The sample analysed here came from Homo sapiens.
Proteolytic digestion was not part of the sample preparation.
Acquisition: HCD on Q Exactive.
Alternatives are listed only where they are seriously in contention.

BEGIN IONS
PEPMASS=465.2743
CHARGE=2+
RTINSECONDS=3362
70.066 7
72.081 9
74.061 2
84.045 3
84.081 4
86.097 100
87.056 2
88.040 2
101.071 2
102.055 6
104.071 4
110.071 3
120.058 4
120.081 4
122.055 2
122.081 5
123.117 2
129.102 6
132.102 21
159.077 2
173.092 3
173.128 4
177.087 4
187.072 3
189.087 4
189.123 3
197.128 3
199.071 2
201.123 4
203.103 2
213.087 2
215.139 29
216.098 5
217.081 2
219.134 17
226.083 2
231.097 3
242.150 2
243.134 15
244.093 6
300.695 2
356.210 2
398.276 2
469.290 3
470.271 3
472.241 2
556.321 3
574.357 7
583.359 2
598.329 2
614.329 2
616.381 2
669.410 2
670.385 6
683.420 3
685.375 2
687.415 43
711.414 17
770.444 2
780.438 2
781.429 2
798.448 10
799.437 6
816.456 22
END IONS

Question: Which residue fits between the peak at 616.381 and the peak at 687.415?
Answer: The gap is 71.034, which matches alanine (A), residue mass 71.037.

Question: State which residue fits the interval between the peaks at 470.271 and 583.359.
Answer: A gap of 113.088 fits leucine or isoleucine (L/I), residue mass 113.084.

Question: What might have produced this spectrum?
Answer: LEARLQSL, high, 99%

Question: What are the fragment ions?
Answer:
84.045 → E-H2O immonium
86.097 → L/I immonium
101.071 → Q immonium
102.055 → E immonium
132.102 → y1+
201.123 → y2-H2O+
215.139 → a2+
216.098 → int. QS
219.134 → y2+
242.150 → int. LQ
243.134 → b2+
356.210 → b6++
469.290 → int. ARLQ
470.271 → b4+
583.359 → b5+
616.381 → y5+
669.410 → y6-H2O+
670.385 → y6-NH3+
683.420 → a6+
687.415 → y6+
711.414 → b6+
780.438 → b7-H2O+
798.448 → b7+
799.437 → y7-NH3+
816.456 → y7+

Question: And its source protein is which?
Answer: E3 ubiquitin-protein ligase synoviolin (SYVN1, Q86TM6), residues 500 to 507.